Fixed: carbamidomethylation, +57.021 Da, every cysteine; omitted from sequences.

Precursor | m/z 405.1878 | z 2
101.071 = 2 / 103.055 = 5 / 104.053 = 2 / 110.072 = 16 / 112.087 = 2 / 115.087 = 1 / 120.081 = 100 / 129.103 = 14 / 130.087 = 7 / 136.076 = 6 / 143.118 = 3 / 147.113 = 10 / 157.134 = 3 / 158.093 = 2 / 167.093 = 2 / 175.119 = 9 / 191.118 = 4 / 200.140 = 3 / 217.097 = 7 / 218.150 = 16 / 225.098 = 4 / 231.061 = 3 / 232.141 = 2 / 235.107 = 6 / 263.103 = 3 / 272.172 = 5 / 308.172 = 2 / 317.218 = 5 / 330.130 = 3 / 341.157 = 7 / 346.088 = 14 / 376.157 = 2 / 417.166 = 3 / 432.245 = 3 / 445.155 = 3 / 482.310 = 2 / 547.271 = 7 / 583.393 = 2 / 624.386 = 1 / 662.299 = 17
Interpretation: FDDDLGK
ID confidence: 99%
PTMs: none
Elemental formula: C35H52N8O14
Calculated monoisotopic mass: 808.3603 Da
Mass error: +0.9 ppm
Backbone bonds with an ion: 5 of 6
Ions assigned: 147.113 (y1) | 317.218 (y3) | 432.245 (y4) | 547.271 (y5) | 662.299 (y6) | 263.103 (b2) | 129.103 (y1-H2O) | 130.087 (y1-NH3) | 235.107 (a2) | 231.061 (int(DD)) | 346.088 (int(DDD)) | 120.081 (Imm-F)

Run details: The protease here was trypsin. Which instrument and fragmentation? Q Exactive HF and HCD.